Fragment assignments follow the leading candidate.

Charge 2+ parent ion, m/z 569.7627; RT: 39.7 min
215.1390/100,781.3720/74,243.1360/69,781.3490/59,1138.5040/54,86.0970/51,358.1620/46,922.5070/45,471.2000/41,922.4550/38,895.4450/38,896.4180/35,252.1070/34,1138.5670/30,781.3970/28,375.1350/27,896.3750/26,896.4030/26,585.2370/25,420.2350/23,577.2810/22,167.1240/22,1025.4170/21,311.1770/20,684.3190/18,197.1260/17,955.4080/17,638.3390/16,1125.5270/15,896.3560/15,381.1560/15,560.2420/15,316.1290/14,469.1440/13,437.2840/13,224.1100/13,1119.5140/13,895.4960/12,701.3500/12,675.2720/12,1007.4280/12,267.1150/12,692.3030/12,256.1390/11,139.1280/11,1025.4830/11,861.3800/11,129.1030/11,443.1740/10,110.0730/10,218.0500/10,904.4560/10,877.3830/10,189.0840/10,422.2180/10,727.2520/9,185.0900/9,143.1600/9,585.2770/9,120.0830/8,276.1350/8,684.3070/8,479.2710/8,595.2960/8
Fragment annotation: y3 +HEW at 471.2000, y4 +N at 585.2370, y5 +V at 684.3070, y6 +P at 781.3720, y7 +D at 896.4030, y8 +E at 1025.4170, b2 +LE at 243.1360, b3 +D at 358.1620, y2-18 at 316.1290, y8-18 at 1007.4280, a2 at 215.1390, NHE internal at 381.1560, immonium L/I at 86.0970, immonium H at 110.0730
Candidates:
1) LEDPVNHEW (prob. 0.99)
PTMs: none
Monoisotopic mass: 1137.5091 Da
Matched intensity: 36%
Bond coverage: 6 of 8
From protein: 1-phosphatidylinositol 4,5-bisphosphate phosphodiesterase gamma-1 (PLCG1, P19174)
Residues: 497-505

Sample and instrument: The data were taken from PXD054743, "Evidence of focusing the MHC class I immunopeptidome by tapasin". The sample material stems from Homo sapiens. The sample: strain: LCL 721.220; material: B-lymphoblast cell line; genotype: HLA-B*44:02 with tapasin; extract: MHC class I immunoaffinity purified peptides, acid eluted; fraction: 6. No protease was used to prepare these peptides. Run on TripleTOF 5600.